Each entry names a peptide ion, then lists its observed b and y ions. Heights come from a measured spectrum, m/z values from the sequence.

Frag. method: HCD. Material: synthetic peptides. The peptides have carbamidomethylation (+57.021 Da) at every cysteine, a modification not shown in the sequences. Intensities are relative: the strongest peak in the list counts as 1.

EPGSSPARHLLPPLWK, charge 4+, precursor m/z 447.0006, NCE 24
m_z: 147.113 I: 0.03 annotation: y1
m_z: 272.168 I: 0.01 annotation: y4 2+
m_z: 320.694 I: 0.49 annotation: y5 2+
m_z: 333.192 I: 0.06 annotation: y2
m_z: 382.540 I: 0.01 annotation: b11 3+
m_z: 443.271 I: 0.08 annotation: y11 3+
m_z: 446.276 I: 0.20 annotation: y3
m_z: 472.282 I: 0.16 annotation: y12 3+
m_z: 501.293 I: 0.07 annotation: y13 3+
m_z: 516.765 I: 0.04 annotation: b10 2+
m_z: 520.300 I: 1.00 annotation: y14 3+
m_z: 543.329 I: 0.18 annotation: y4
m_z: 552.651 I: 0.02 annotation: y15 3+
m_z: 573.307 I: 0.04 annotation: b11 2+
m_z: 615.877 I: 0.01 annotation: y10 2+
m_z: 640.382 I: 0.53 annotation: y5
m_z: 664.404 I: 0.11 annotation: y11 2+
m_z: 707.919 I: 0.04 annotation: y12 2+
m_z: 751.436 I: 0.01 annotation: y13 2+
m_z: 753.466 I: 0.02 annotation: y6

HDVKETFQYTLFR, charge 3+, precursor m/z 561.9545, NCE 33
m_z: 175.119 I: 0.14 annotation: y1
m_z: 253.093 I: 0.28 annotation: b2
m_z: 305.153 I: 0.13 annotation: b5 2+
m_z: 322.187 I: 0.15 annotation: y2
m_z: 352.162 I: 0.17 annotation: b3
m_z: 355.677 I: 0.11 annotation: b6 2+
m_z: 429.211 I: 0.07 annotation: b7 2+
m_z: 435.271 I: 0.21 annotation: y3
m_z: 480.257 I: 0.06 annotation: b4
m_z: 487.758 I: 0.01 annotation: y7 2+
m_z: 493.241 I: 0.06 annotation: b8 2+
m_z: 536.319 I: 0.60 annotation: y4
m_z: 574.772 I: 0.03 annotation: b9 2+
m_z: 609.299 I: 0.07 annotation: b5
m_z: 625.296 I: 0.01 annotation: b10 2+
m_z: 666.851 I: 0.06 annotation: y10 2+
m_z: 699.382 I: 1.00 annotation: y5
m_z: 710.347 I: 0.06 annotation: b6
m_z: 716.385 I: 0.05 annotation: y11 2+
m_z: 773.899 I: 0.06 annotation: y12 2+
m_z: 827.441 I: 0.50 annotation: y6
m_z: 857.415 I: 0.06 annotation: b7
m_z: 974.509 I: 0.14 annotation: y7
m_z: 985.474 I: 0.04 annotation: b8
m_z: 1075.557 I: 0.08 annotation: y8
m_z: 1204.600 I: 0.08 annotation: y9

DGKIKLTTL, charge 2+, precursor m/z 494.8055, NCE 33
m_z: 132.102 I: 1.00 annotation: y1
m_z: 173.056 I: 0.09 annotation: b2
m_z: 233.150 I: 0.94 annotation: y2
m_z: 301.151 I: 0.29 annotation: b3
m_z: 334.197 I: 0.08 annotation: y3
m_z: 378.734 I: 0.14 annotation: b7 2+
m_z: 408.781 I: 0.12 annotation: y7 2+
m_z: 414.235 I: 0.54 annotation: b4
m_z: 429.258 I: 0.27 annotation: b8 2+
m_z: 437.292 I: 0.40 annotation: y8 2+
m_z: 542.330 I: 0.20 annotation: b5
m_z: 575.376 I: 0.56 annotation: y5
m_z: 655.414 I: 0.31 annotation: b6
m_z: 688.460 I: 0.73 annotation: y6
m_z: 756.461 I: 0.43 annotation: b7
m_z: 857.509 I: 0.19 annotation: b8